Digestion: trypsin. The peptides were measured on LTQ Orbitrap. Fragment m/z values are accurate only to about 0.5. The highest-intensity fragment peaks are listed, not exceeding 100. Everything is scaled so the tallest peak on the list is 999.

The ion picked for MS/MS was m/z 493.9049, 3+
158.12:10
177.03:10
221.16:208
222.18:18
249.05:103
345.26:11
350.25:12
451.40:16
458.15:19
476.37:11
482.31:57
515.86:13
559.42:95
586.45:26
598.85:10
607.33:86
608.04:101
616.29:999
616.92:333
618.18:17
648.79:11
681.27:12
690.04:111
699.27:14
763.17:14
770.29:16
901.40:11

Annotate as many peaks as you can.
616.29: y11++, 690.04: y12++, 249.05: b2, 608.04: y11-NH3++, 559.42: y10++, 607.33: y11-H2O++, 586.45: y5, 699.27: y6, 901.40: y8

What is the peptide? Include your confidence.
TFNSEMALQSHSK (prob. 0.99)

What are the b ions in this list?
b2.